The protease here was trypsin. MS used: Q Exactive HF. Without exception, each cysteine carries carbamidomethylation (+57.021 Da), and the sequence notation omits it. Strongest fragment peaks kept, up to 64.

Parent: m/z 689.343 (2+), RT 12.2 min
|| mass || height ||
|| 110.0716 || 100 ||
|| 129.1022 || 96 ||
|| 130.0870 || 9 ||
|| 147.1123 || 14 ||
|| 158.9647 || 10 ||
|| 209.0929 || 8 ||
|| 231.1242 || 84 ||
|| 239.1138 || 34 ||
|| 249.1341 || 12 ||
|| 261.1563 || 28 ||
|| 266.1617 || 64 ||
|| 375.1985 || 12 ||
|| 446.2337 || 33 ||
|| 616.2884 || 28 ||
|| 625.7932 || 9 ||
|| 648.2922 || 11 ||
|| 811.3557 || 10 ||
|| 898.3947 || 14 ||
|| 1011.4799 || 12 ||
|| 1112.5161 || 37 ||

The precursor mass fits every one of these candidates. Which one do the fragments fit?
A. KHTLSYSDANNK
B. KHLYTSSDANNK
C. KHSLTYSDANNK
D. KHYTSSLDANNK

The answer is A. Matched b and y ions stand at 11 for A, 8 for B, 9 for C and 7 for D.

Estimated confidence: very high
Peaks accounted for: 110.07 (immonium H), 129.10 (y1-H2O), 130.09 (y1-NH3), 147.11 (y1), 239.11 (internal-HT), 249.13 (b2-NH3), 261.16 (y2), 266.16 (b2), 375.20 (y3), 446.23 (y4), 616.29 (b11(2+)), 648.29 (y6), 811.36 (y7), 898.39 (y8), 1011.48 (y9), 1112.52 (y10)